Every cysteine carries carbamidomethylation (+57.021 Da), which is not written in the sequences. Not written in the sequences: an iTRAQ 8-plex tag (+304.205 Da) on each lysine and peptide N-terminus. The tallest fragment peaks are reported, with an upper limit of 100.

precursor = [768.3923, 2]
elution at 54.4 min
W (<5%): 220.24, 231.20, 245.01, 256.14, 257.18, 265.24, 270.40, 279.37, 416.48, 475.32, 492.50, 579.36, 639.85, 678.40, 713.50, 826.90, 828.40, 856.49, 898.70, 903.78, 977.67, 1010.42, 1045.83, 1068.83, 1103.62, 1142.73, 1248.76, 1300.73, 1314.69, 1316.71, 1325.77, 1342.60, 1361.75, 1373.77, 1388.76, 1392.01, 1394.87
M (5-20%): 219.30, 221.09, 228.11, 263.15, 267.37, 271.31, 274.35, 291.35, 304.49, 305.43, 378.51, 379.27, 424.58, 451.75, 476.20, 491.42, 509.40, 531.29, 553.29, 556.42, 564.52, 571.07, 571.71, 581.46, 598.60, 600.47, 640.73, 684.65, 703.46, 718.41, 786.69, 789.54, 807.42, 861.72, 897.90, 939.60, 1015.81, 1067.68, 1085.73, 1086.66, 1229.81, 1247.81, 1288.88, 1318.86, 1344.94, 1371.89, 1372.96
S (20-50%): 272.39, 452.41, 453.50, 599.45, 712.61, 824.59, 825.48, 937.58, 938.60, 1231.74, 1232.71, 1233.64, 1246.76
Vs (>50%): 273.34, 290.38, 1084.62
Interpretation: FFLGQFSDDR [confident]
Modified residues: only the fixed ones
Calculated monoisotopic mass: 1534.7723 Da
Precursor mass error: -1.5 ppm
Intensity explained: 43%
Neutral mass: 1534.770 Da
Fragment matches:
y_2: 290.38
b_1: 452.41
y_4-NH3: 475.32
b_2-H2O: 581.46
b_2: 599.45
b_2 iso1: 600.47
a_3: 684.65
b_3: 712.61
b_3 iso1: 713.50
y_7-NH3: 807.42
y_7: 824.59
y_7 iso1: 825.48
y_8: 937.58
y_8 iso1: 938.60
y_9-NH3: 1067.68
y_9: 1084.62
y_9 iso1: 1085.73
b_8-NH3: 1229.81
b_8: 1246.76
b_8 iso1: 1247.81
b_9: 1361.75

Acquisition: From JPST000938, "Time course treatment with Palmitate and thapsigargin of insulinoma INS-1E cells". The origin of the sample is Rattus rattus. Sample details: material: INS-1E insulinoma cells; strain: INS-1E. Proteins were subjected to digestion with trypsin. Spectra from LTQ Orbitrap Velos, fragmentation method CID. Fragment tolerance: 0.5 m/z.